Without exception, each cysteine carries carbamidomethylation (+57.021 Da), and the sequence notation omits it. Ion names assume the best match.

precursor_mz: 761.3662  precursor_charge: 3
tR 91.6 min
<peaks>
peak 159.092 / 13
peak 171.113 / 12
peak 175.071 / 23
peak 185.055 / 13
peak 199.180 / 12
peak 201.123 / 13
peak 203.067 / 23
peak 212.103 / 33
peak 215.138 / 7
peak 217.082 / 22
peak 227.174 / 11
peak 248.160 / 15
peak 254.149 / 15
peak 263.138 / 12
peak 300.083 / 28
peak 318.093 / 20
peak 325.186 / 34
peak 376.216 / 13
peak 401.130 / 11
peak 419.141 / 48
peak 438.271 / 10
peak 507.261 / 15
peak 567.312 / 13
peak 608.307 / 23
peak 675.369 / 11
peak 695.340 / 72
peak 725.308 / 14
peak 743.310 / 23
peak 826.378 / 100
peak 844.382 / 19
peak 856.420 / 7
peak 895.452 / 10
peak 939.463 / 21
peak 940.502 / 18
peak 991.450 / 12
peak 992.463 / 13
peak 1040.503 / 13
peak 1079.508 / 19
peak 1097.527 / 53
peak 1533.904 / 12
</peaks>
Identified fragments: int(LG) 171.113 | a2 175.071 | b2-H2O 185.055 | int(IL-CO) 199.180 | int(SL) 201.123 | b2 203.067 | int(PN) 212.103 | int(TI) 215.138 | int(DT) 217.082 | int(IL) 227.174 | y2 248.160 | b3-H2O 300.083 | b3 318.093 | int(PNI) 325.186 | y3 376.216 | b4-H2O 401.130 | b4 419.141 | int(PNIL) 438.271 | y4 507.261 | int(PNILE) 567.312 | y5 608.307 | y6 695.340 | b7-H2O 725.308 | b7 743.310 | y7 826.378 | y8 939.463 | y9 1040.503 | y10-H2O 1079.508 | y10 1097.527
Best match: DSDTPNILESLGTIMSTMQTK (99%)
PTMs: none
Elemental formula: C94H160N24O37S2
Share of listed intensity explained: 83%
Bond coverage: 13 of 20
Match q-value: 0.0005
Taxon: Psylliodes chrysocephalus
Order not shown by the fragments: D1-S2, P5-I7, L8-L11, T20-K21

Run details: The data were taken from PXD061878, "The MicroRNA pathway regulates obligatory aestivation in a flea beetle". Taxon: Psylliodes chrysocephalus. Proteins were proteolysed with trypsin. Recorded with HCD fragmentation (instrument: Q Exactive).